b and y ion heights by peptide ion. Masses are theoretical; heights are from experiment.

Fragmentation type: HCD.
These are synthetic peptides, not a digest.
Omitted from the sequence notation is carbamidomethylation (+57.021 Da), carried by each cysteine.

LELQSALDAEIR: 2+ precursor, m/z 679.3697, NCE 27
175.12 (0.05) = y1, 243.13 (0.71) = b2, 288.20 (0.09) = y2, 356.22 (0.15) = b3, 417.25 (0.05) = y3
484.28 (0.07) = b4, 488.28 (0.15) = y4, 501.76 (0.07) = y9++, 558.31 (0.18) = y10++, 571.31 (0.04) = b5
603.31 (0.26) = y5, 642.35 (0.05) = b6, 716.39 (0.34) = y6, 755.43 (0.01) = b7, 787.43 (0.33) = y7
874.46 (1.00) = y8, 1002.52 (0.38) = y9, 1115.61 (0.31) = y10, 1244.65 (0.03) = y11

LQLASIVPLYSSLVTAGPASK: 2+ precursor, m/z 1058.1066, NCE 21
242.15 (0.11) = b2, 355.23 (0.09) = b3, 402.23 (0.03) = y4, 426.27 (0.11) = b4, 459.26 (0.09) = y5
513.30 (0.07) = b5, 530.29 (0.04) = y6, 626.39 (0.23) = b6, 631.34 (0.09) = y7, 695.88 (0.02) = y14++
725.46 (0.42) = b7, 730.41 (0.03) = y8, 745.42 (0.01) = y15++, 843.49 (0.01) = y9, 930.53 (0.03) = y10
935.59 (0.02) = b9, 937.54 (0.03) = y19++, 1017.56 (0.07) = y11, 1098.66 (0.02) = b10, 1180.62 (0.04) = y12
1293.70 (0.01) = y13, 1390.76 (1.00) = y14, 1484.87 (0.01) = b14, 1489.83 (0.26) = y15, 1602.91 (0.04) = y16
1689.94 (0.06) = y17, 1760.98 (0.03) = y18, 1874.06 (0.01) = y19

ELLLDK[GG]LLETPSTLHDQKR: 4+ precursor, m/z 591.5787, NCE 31
175.12 (0.10) = y1, 216.14 (0.04) = y3++, 243.13 (0.22) = b2, 356.22 (0.10) = b3, 361.20 (0.13) = y9+++
398.72 (0.02) = y6++, 431.27 (0.05) = y3, 449.25 (0.04) = y7++, 492.76 (0.11) = y8++, 541.29 (1.00) = y9++
546.30 (0.08) = y4, 584.33 (0.22) = b5, 591.34 (0.11) = b9++, 591.81 (0.65) = y10++, 594.00 (0.09) = y14+++
632.34 (0.14) = y15+++, 656.34 (0.64) = y11++, 670.03 (0.16) = y16+++, 683.36 (0.15) = y5, 707.73 (0.14) = y17+++
712.88 (0.47) = y12++, 769.42 (0.24) = y13++, 796.44 (0.07) = y6, 826.47 (0.03) = b6, 897.49 (0.03) = y7
948.00 (0.06) = y15++, 984.52 (0.05) = y8, 1081.57 (0.09) = y9

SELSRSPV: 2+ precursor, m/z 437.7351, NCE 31
215.14 (0.14) = y2, 217.08 (0.40) = b2, 302.17 (0.03) = y3, 458.27 (0.04) = y4, 545.30 (0.49) = y5
573.30 (0.03) = b5, 658.39 (1.00) = y6, 660.33 (0.05) = b6, 787.43 (0.05) = y7

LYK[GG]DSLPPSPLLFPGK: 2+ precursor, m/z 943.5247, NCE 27
147.11 (0.02) = y1, 204.13 (0.02) = y2, 301.19 (0.25) = y3, 448.26 (0.11) = y4, 519.29 (0.11) = b3
558.29 (0.15) = b9++, 561.34 (0.03) = y5, 634.32 (0.04) = b4, 721.35 (0.06) = b5, 771.48 (0.07) = y7
805.45 (0.04) = y14++, 834.44 (0.37) = b6, 931.49 (0.02) = b7, 955.56 (0.07) = y9, 1052.61 (1.00) = y10
1115.57 (0.03) = b9, 1165.70 (0.04) = y11, 1252.73 (0.07) = y12, 1367.76 (0.10) = y13, 1438.79 (0.03) = b12
1585.86 (0.07) = b13